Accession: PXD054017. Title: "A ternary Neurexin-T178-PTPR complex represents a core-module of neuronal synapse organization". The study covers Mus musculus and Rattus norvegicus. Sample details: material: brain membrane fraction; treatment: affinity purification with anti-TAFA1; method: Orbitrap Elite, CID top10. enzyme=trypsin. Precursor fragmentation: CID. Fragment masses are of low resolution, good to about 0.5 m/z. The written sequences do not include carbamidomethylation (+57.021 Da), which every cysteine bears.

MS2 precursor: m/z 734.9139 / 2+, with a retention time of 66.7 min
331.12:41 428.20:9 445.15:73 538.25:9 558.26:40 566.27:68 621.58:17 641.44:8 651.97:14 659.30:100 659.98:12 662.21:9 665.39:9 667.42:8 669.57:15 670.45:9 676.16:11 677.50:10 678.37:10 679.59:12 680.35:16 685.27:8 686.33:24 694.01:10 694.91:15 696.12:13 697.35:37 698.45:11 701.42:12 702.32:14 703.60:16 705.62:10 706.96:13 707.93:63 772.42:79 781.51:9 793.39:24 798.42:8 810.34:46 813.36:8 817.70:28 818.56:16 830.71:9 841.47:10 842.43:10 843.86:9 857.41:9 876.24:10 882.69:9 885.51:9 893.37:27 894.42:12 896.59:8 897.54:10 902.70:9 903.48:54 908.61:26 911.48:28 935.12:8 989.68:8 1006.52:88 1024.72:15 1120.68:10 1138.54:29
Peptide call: D(-h2o)LINKMLTINPSK (35%)
Assigned peaks: y3+ = 331.12; y4-NH3+ = 428.20; y4+ = 445.15; a5+ = 538.25; y5+ = 558.26; b5+ = 566.27; y6+ = 659.30; y12++ = 686.33; b6+ = 697.35; b6+ isotope = 698.45; y7+ = 772.42; b7-NH3+ = 793.39; b7+ = 810.34; b8-H2O+ = 893.37; y8+ = 903.48; b8+ = 911.48; b9-H2O+ = 1006.52; b10+ = 1138.54